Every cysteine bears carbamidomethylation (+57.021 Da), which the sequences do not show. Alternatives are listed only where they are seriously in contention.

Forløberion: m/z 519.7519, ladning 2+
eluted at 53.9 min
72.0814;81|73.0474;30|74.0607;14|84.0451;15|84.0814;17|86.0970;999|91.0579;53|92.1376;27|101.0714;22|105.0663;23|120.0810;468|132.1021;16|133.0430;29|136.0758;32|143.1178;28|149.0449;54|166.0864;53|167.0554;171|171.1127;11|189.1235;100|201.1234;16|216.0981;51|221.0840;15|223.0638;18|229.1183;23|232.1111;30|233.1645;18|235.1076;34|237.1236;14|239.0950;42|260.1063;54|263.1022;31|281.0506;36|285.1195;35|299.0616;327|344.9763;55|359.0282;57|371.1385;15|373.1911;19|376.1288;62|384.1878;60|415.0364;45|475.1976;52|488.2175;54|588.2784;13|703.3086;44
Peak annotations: 189.1235 = y2+ | 216.0981 = b2+ | 376.1288 = b3+ | 475.1976 = b4+ | 588.2784 = b5+ | 703.3086 = b6+ | 171.1127 = y2-H2O+ | 201.1234 = internal LD-CO | 229.1183 = internal LD | 232.1111 = internal CV-CO | 235.1076 = internal DF-CO | 260.1063 = internal CV | 263.1022 = internal DF | 373.1911 = internal CVL | 488.2175 = internal CVLD | 72.0814 = imm(V) | 84.0451 = imm(Q-NH3) | 86.0970 = imm(L/I) | 101.0714 = imm(Q) | 120.0810 = imm(F) | 133.0430 = imm(C(cam))
Peptide: SQCVLDFLG
Confidence: 0.80
Other candidates: another sequence or form - 0.20
Observed mass: 1037.489 Da

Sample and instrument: Conditions of this sample: organism: SEM1b microbial consortium (Ruminiclostridium thermocellum, Coprothermobacter proteolyticus, Methanothermobacter thermautotrophicus and others); material: cells from culture; medium: spruce cellulose medium; time: 38 h. The sample was digested using trypsin. Fragmentation was carried out by HCD, with Q Exactive as the instrument.